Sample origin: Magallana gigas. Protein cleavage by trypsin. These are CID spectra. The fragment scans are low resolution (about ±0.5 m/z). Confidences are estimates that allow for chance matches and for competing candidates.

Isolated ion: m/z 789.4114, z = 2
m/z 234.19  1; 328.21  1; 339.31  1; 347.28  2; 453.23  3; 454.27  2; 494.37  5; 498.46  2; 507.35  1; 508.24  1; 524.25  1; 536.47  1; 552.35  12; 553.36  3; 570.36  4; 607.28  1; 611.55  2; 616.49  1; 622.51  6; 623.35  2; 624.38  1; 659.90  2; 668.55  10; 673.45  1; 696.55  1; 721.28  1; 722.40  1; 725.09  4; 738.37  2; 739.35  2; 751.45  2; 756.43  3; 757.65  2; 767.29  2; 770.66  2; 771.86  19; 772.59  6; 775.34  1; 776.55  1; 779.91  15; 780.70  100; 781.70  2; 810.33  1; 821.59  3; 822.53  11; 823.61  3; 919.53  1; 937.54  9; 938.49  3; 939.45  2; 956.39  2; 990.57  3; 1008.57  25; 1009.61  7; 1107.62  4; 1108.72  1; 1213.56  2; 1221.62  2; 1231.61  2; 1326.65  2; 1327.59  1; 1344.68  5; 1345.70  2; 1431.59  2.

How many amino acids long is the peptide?
Residue count: 14.

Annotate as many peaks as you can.
y2 +SK = 234.19, y3 +L = 347.28, y4 +F = 494.37, y5 +K = 622.51, y6 +E = 751.45, y7 +A = 822.53, y8 +D = 937.54, y9 +A = 1008.57, y10 +V = 1107.62, y11 +N = 1221.62, y11^2 = 611.55, y12^2 +N = 668.55, y13^2 +L = 725.09, b5 = 570.36, b7 +AD = 756.43, b11 = 1231.61, b12 +L = 1344.68, y9-H2O = 990.57, b4-H2O = 453.23, b5-H2O = 552.35, precursor-H2O^2 = 780.70, y7 iso1 = 823.61, y9 iso1 = 1009.61, y10 iso1 = 1108.72, b12 iso1 = 1345.70

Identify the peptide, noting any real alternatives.
ELNNVADAEKFLSK 0.99

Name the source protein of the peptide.
Protein disulfide-isomerase (CGI_10011652, K1Q7T5), residues 130 to 143; it is shared, with other genes numbering 6.

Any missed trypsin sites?
Cleavage was missed after K10, for a total of 1.

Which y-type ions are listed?
y2, y3, y4, y5, y6, y7, y8, y9, y10, y11, y12 and y13.

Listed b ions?
b5, b7, b11 and b12.